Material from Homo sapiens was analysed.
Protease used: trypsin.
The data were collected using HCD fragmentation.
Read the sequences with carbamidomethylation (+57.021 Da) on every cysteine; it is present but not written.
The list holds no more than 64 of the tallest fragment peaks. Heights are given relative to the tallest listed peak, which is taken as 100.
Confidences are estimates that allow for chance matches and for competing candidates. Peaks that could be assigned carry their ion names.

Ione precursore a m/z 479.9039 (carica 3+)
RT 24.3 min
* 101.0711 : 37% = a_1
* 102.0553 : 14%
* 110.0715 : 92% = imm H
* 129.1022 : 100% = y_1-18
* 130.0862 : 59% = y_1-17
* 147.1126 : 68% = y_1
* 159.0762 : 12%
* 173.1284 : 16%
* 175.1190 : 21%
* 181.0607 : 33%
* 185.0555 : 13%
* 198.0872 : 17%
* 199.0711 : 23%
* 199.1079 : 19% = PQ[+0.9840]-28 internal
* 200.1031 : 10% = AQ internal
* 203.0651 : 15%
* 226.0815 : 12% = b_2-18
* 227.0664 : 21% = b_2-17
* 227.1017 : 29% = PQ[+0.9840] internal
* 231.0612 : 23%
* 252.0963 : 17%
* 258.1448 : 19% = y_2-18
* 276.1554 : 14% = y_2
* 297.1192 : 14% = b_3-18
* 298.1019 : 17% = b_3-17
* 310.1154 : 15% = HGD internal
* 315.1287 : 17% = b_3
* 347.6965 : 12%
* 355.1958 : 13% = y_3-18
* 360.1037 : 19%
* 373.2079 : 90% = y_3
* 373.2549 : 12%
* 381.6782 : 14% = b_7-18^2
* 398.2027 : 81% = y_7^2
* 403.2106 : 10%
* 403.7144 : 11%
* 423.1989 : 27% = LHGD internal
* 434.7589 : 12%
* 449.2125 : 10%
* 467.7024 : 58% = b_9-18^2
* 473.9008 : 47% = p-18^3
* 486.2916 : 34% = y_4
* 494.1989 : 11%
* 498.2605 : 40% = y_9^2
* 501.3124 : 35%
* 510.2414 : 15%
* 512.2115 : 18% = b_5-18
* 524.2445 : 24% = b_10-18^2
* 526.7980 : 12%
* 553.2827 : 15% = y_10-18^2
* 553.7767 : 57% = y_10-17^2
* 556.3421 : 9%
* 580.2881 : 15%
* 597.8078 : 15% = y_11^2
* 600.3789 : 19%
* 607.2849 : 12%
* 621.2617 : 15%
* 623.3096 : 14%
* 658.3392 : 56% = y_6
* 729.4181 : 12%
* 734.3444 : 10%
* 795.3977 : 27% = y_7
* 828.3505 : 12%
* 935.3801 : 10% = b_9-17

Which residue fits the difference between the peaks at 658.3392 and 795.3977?
The spacing of 137.0585 matches histidine (H), whose residue mass is 137.0589.

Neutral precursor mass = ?
1436.690 Da, found by subtracting 1.00728 from the m/z and multiplying the difference by 3.

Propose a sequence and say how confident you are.
QDAQSLHGDIPQ[+0.9840]K 0.99